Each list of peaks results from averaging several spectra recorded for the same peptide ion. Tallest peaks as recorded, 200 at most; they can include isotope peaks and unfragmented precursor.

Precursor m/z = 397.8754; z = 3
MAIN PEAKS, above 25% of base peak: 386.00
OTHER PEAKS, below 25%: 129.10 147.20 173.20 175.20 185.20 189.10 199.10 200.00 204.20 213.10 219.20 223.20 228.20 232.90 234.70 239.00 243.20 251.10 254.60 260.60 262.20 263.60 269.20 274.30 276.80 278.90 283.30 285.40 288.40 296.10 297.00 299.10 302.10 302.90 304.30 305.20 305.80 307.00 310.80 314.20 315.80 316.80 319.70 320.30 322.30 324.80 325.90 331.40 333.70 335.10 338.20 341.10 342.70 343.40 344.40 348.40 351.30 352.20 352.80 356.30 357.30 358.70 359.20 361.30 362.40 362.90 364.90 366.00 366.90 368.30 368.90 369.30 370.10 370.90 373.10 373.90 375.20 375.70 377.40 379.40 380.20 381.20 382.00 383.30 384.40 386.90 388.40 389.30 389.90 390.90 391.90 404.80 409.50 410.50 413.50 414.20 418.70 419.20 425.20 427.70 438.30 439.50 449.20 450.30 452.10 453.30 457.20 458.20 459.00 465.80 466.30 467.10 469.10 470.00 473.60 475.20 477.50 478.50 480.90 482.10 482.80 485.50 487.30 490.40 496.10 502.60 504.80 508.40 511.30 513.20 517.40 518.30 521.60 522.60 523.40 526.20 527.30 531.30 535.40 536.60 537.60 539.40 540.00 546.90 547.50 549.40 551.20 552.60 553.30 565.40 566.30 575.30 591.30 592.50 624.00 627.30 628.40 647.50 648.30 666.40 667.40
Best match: SIHNITTSYR
How sure: 0.99
Modifications: none
Elemental formula: C51H82N16O17
Theoretical neutral mass: 1190.6044 Da
Order not fixed by the main ion series: S1-T6, S8-R10
Annotation:
526.20: y4
333.70: b6²⁺
425.20: y3
375.20: b7-H2O²⁺
263.60: y4²⁺
384.40: b7²⁺
527.30: y4 M+1

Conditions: The biological source of the sample is Schizosaccharomyces pombe. These are CID spectra. Fragment m/z values are accurate only to about 0.5.